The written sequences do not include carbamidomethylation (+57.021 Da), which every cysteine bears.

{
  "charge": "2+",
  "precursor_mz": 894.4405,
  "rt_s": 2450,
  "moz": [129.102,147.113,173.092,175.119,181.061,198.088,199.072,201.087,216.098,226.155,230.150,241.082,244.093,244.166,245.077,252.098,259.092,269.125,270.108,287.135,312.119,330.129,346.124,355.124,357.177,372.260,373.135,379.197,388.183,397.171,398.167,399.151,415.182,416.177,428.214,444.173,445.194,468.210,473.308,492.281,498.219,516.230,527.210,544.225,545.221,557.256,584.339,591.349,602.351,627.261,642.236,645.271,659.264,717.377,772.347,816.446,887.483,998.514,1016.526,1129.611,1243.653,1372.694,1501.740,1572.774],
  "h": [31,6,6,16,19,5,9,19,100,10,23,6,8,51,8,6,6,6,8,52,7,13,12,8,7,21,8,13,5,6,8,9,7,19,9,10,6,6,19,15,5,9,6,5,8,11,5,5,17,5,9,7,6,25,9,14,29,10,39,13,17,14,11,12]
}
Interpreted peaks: y1 at 147.113; y2 at 244.166; y3 at 372.260; y4 at 473.308; y5 at 602.351; y6 at 717.377; y7 at 816.446; y8 at 887.483; y9 at 1016.526; y10 at 1129.611; y11 at 1243.653; y12 at 1372.694; y13 at 1501.740; y14 at 1572.774; b2 at 216.098; b3 at 287.135; b4 at 416.177; b5 at 545.221; b6 at 659.264; b7 at 772.347; y1-H2O at 129.102; y2-H2O at 226.155; y5-H2O at 584.339; y9-H2O at 998.514; b2-H2O at 198.088; b2-NH3 at 199.072; b3-H2O at 269.125; b3-NH3 at 270.108; b4-H2O at 398.167; b4-NH3 at 399.151; b5-H2O at 527.210; b6-NH3 at 642.236; a4 at 388.183; int AE-CO at 173.092; int AE at 201.087; int TK at 230.150; int EE-H2O at 241.082; int EN at 244.093; int DE at 245.077; int EE at 259.092; int AEE-H2O at 312.119; int AEE at 330.129; int DET at 346.124; int EEN-H2O at 355.124; int ENI at 357.177; int EEN at 373.135; int EAVD at 415.182; int NIEA at 428.214; int AEEN at 444.173; int VDET at 445.194
Ranked matches:
1. SQAEENIEAVDETKPK | 99%
Mods: none | Molecular formula: C74H122N20O31 | Monoisotopic mass: 1786.8585 Da | Mass error: +4.4 ppm | Explained intensity: 86% | Protein's organism: Homo sapiens | Precursor neutral mass: 1786.866 Da | Order not fixed by the main ion series: S1-Q2

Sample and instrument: The material is from Homo sapiens. Sample details: clinical group: histologically normal; time: fetal; material: brain; extract: basic reversed-phase peptide fractionation; method: basic reversed-phase fractionation, LTQ Orbitrap Elite; fraction: 16. Fragmentation = HCD.